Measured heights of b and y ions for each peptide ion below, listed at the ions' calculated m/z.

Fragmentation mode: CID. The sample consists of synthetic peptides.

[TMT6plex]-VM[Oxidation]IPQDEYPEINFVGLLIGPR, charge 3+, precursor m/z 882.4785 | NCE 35
272.172 6 [y(2)]
329.193 50 [y(3)]
442.277 37 [y(4)]
476.274 4 [b(2)]
555.361 35 [y(5)]
589.358 41 [b(3)]
599.869 3 [y(11)++]
668.445 24 [y(6)]
712.917 100 [y(13)++]
725.467 72 [y(7)]
794.448 18 [y(14)++]
814.469 13 [b(5)]
824.535 38 [y(8)]
858.970 10 [y(15)++]
929.496 7 [b(6)]
971.604 13 [y(9)]
980.512 6 [y(17)++]
1029.039 4 [y(18)++]
1058.539 29 [b(7)]
1085.647 31 [y(10)]
1198.731 7 [y(11)]
1221.602 91 [b(8)]
1327.773 1 [y(12)]
1424.826 28 [y(13)]
1447.698 4 [b(10)]
1560.782 10 [b(11)]

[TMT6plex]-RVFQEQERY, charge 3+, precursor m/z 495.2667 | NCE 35
338.182 40 [y(2)]
380.737 20 [b(4)++]
445.258 60 [b(5)++]
467.225 20 [y(3)]
509.288 40 [b(6)++]
573.809 100 [b(7)++]
595.283 40 [y(4)]
724.326 20 [y(5)]

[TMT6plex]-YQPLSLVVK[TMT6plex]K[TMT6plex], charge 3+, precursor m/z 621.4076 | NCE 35
188.642 3 [y(1)++]
367.270 9 [y(2)++]
376.276 53 [y(1)]
393.234 33 [b(1)]
416.805 29 [y(3)++]
466.339 32 [y(4)++]
521.292 79 [b(2)]
522.881 21 [y(5)++]
566.397 10 [y(6)++]
671.465 100 [y(8)++]
731.429 12 [b(4)]
733.534 32 [y(2)]
735.495 42 [y(9)++]
743.974 40 [b(9)++]
818.461 17 [b(5)]
832.602 35 [y(3)]
931.545 27 [b(6)]
1030.613 13 [b(7)]
1044.755 3 [y(5)]
1129.682 4 [b(8)]
1131.786 4 [y(6)]
1341.923 4 [y(8)]

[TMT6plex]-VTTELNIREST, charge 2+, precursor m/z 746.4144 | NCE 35
329.239 42 [b(1)]
416.730 5 [y(7)++]
430.286 24 [b(2)]
492.241 14 [y(4)]
531.334 16 [b(3)]
578.848 51 [b(8)++]
582.299 24 [y(10)++]
605.325 21 [y(5)]
643.369 54 [b(9)++]
660.377 83 [b(4)]
686.885 67 [b(10)++]
719.368 28 [y(6)]
773.461 31 [b(5)]
832.452 59 [y(7)]
887.504 54 [b(6)]
961.495 19 [y(8)]
1000.588 30 [b(7)]
1062.543 32 [y(9)]
1163.590 100 [y(10)]

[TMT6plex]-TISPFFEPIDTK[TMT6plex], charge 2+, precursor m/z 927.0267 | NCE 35
331.218 16 [b(1)]
376.276 11 [y(1)]
444.302 24 [b(2)]
477.323 97 [y(2)]
531.334 48 [b(3)]
592.350 18 [y(3)]
661.863 1 [y(9)++]
705.434 3 [y(4)]
775.455 24 [b(5)]
802.487 100 [y(5)]
931.530 3 [y(6)]
1051.566 78 [b(7)]
1078.598 18 [y(7)]
1148.619 4 [b(8)]
1225.667 8 [y(8)]
1261.703 9 [b(9)]
1322.719 81 [y(9)]
1376.730 77 [b(10)]
1409.751 35 [y(10)]
1477.778 3 [b(11)]
1522.835 13 [y(11)]

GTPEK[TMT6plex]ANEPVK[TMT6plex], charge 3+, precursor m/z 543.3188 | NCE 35
286.702 22 [y(3)++]
351.223 2 [y(4)++]
371.718 2 [b(5)++]
376.276 21 [y(1)]
385.172 9 [b(4)]
407.237 5 [b(6)++]
443.763 3 [y(6)++]
464.258 7 [b(7)++]
475.344 7 [y(2)]
528.780 29 [b(8)++]
572.397 100 [y(3)]
622.392 7 [y(7)++]
626.840 3 [b(10)++]
701.440 12 [y(4)]
735.440 10 [y(9)++]
742.430 2 [b(5)]
813.467 5 [b(6)]
815.482 7 [y(5)]
886.520 3 [y(6)]
927.510 2 [b(7)]
1056.552 7 [b(8)]

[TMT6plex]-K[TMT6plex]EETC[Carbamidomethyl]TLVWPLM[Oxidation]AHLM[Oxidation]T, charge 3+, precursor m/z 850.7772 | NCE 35
358.739 2 [b(2)++]
380.185 1 [y(3)]
423.260 3 [b(3)++]
473.784 2 [b(4)++]
517.244 2 [y(4)]
553.799 3 [b(5)++]
566.270 3 [y(9)++]
588.281 3 [y(5)]
604.323 18 [b(6)++]
615.804 2 [y(10)++]
660.865 33 [b(7)++]
672.346 3 [y(11)++]
710.400 100 [b(8)++]
716.471 7 [b(2)]
735.316 4 [y(6)]
803.439 42 [b(9)++]
908.508 4 [b(11)++]
945.453 21 [y(8)]
946.561 11 [b(4)]
982.025 6 [b(12)++]
1017.544 8 [b(13)++]
1086.073 2 [b(14)++]
1131.533 15 [y(9)]
1207.639 1 [b(6)]
1230.601 4 [y(10)]
1320.723 2 [b(7)]
1419.792 6 [b(8)]
1605.871 3 [b(9)]

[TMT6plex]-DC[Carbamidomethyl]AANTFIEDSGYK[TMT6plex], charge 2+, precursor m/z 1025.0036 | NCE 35
345.197 10 [b(1)]
376.276 12 [y(1)]
505.228 13 [b(2)]
539.339 7 [y(2)]
576.265 16 [b(3)]
596.361 11 [y(3)]
647.302 17 [b(4)]
683.393 100 [y(4)]
761.345 26 [b(5)]
798.419 25 [y(5)]
862.393 17 [b(6)]
927.462 28 [y(6)]
1009.461 11 [b(7)]
1040.546 18 [y(7)]
1122.545 22 [b(8)]
1187.615 23 [y(8)]
1251.588 18 [b(9)]
1288.662 16 [y(9)]
1366.615 64 [b(10)]
1402.705 14 [y(10)]
1453.647 5 [b(11)]
1473.742 11 [y(11)]
1510.668 4 [b(12)]
1544.779 5 [y(12)]
1673.731 6 [b(13)]
1704.810 9 [y(13)]

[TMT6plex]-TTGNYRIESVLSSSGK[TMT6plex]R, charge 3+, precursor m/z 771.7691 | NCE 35
331.218 8 [b(1)]
382.235 4 [y(5)++]
432.266 8 [b(2)]
461.751 24 [b(6)++]
489.287 4 [b(3)]
531.827 4 [y(8)++]
575.343 36 [y(9)++]
582.814 52 [b(8)++]
589.398 12 [y(3)]
603.330 24 [b(4)]
626.330 20 [b(9)++]
639.864 8 [y(10)++]
675.864 20 [b(10)++]
676.430 24 [y(4)]
696.406 16 [y(11)++]
732.406 32 [b(11)++]
763.462 12 [y(5)]
819.438 4 [b(13)++]
850.494 20 [y(6)]
855.989 8 [y(13)++]
862.954 8 [b(14)++]
941.521 12 [y(15)++]
963.578 20 [y(7)]
992.045 24 [y(16)++]
1035.578 4 [b(7)]
1062.647 32 [y(8)]
1070.094 100 [b(16)++]
1149.679 28 [y(9)]
1164.621 16 [b(8)]
1278.721 4 [y(10)]
1391.806 8 [y(11)]

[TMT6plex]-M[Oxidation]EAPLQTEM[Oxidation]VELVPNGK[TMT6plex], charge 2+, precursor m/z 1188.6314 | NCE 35
433.297 4 [y(2)]
506.248 4 [b(2)]
577.285 8 [b(3)]
644.393 100 [y(4)]
743.461 12 [y(5)]
856.545 8 [y(6)]
915.481 4 [b(6)]
985.588 8 [y(7)]
1732.870 12 [b(13)]

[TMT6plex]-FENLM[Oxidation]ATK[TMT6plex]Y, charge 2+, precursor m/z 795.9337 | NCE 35
506.281 50 [b(2)]
539.339 25 [y(2)]
620.324 25 [b(3)]
640.387 25 [y(3)]
705.397 100 [b(8)++]
711.424 25 [y(4)]
733.408 50 [b(4)]
1085.586 25 [y(7)]

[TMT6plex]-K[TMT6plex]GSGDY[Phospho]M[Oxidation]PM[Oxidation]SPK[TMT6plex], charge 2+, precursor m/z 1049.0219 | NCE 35
376.276 14 [y(1)]
473.328 60 [y(2)]
560.361 22 [y(3)]
587.428 31 [b(1)]
644.450 9 [b(2)]
731.482 9 [b(3)]
788.503 5 [b(4)]
804.449 29 [y(5)]
812.861 1 [b(10)++]
861.388 2 [b(11)++]
903.530 100 [b(5)]
951.484 7 [y(6)]
1146.560 9 [b(6)]
1194.514 35 [y(7)]
1293.595 18 [b(7)]
1309.541 2 [y(8)]
1366.562 4 [y(9)]
1390.648 2 [b(8)]
1453.594 3 [y(10)]
1510.616 11 [y(11)]
1537.683 9 [b(9)]
1624.715 4 [b(10)]
1721.768 1 [b(11)]